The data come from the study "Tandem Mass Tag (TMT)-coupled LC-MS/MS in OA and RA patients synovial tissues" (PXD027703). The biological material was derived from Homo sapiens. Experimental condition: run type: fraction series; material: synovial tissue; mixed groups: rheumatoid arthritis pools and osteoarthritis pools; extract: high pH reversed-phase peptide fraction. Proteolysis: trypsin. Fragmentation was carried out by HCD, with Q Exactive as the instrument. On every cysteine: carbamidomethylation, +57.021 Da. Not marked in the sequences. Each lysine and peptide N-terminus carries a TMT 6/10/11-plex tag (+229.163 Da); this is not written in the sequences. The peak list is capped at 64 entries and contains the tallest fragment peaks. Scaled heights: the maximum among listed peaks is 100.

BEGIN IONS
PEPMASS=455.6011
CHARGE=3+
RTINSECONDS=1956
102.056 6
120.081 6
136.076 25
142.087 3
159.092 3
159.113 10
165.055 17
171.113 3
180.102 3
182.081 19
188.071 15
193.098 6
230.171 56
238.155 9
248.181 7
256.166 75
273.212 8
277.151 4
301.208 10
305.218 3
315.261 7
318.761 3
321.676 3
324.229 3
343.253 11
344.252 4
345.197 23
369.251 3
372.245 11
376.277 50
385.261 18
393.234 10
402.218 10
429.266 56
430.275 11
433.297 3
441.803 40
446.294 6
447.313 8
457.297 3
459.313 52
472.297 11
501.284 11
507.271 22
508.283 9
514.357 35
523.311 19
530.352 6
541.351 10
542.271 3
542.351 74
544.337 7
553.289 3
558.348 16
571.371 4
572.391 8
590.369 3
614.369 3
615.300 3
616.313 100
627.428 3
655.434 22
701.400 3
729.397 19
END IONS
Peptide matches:
1. N[Deamidated]GVDLLM[Oxidation]K, very high
Mods: deamidation on N1 and oxidation on M7
Calculated monoisotopic mass: 1363.7787 Da
Bond coverage: 7 of 7
Neutral mass: 1363.781 Da
Residues the ladder does not order: none
Fragment matches: 230.171 (intact tag) | 345.197 (b1) | 376.277 (y1) | 402.218 (b2) | 459.313 (y2-CH4SO) | 501.284 (b3) | 523.311 (y2) | 616.313 (b4) | 701.400 (a5) | 729.397 (b5)